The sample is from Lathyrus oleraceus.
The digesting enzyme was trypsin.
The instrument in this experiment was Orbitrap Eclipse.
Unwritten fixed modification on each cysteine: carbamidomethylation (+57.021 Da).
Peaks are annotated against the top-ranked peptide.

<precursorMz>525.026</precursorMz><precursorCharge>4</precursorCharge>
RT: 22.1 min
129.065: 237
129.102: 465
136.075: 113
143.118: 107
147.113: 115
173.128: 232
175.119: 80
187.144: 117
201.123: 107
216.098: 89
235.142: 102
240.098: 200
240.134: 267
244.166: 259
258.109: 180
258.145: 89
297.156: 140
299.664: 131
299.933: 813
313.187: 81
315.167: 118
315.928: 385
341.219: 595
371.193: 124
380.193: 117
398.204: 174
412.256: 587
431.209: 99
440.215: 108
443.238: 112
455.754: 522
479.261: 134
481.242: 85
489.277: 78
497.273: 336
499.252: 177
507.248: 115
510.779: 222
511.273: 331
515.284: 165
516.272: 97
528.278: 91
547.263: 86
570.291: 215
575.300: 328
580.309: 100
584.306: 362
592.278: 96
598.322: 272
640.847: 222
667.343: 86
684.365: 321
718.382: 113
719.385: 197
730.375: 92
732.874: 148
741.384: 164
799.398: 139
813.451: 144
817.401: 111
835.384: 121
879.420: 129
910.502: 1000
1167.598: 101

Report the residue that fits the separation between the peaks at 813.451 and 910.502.
The step is 97.051; proline (P) has residue mass 97.053 and matches it.

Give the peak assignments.
y9	910.502
y3	341.219
y4	412.256
y9++	455.754
y1-H2O	129.102
y11++	584.306
b5-H2O	497.273
y10-NH3++	511.273
y11-H2O++	575.300
y13++	684.365
y6	598.322
b2-H2O	240.134
y2	244.166
int. TV-CO	173.128
y12++	640.847
y10-H2O++	510.779
int. PSKADA	570.291
int. EQ-H2O	240.098
int. EQ	258.109
int. PSKAD	499.252
b4-H2O	398.204
b5	515.284
y14++	741.384
y14-NH3++	732.874
y8	813.451
b3-H2O	297.156
b8-H2O	799.398
y6++	299.664
int. IEQ	371.193
b3	315.167
y1	147.113
b8	817.401
int. TV	201.123
y11	1167.598
y6-H2O	580.309
b7	730.375
y15+++	528.278
int. TN	216.098
b2	258.145
int. PSK	313.187

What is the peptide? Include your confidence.
EKGTVTNSIEQPSKADAPPK - 0.99

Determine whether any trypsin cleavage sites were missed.
n = 2; after K2 and K14.

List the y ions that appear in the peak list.
y1, y2, y3, y4, y6, y8, y9, y11, y12, y13, y14 and y15.